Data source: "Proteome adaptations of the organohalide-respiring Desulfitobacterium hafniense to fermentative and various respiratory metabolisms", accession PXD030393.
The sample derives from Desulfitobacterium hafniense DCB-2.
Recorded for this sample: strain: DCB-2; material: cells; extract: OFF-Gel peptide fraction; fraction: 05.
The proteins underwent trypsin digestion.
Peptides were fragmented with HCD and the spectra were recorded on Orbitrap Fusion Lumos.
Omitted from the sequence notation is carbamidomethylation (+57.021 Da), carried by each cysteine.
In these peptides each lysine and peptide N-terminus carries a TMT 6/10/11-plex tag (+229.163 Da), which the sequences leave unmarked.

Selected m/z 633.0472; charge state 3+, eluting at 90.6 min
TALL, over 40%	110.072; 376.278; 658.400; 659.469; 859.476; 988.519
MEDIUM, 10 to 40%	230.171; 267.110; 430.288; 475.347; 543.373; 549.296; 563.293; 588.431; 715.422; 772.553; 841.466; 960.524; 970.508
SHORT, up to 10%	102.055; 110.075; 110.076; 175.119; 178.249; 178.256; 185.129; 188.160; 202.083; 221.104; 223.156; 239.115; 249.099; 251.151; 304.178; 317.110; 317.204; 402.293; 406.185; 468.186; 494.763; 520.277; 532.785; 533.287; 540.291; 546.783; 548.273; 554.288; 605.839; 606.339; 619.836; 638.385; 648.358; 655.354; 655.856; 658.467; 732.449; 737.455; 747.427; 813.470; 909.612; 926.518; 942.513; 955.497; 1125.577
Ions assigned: nothing assigned
Rank 1: no reliable match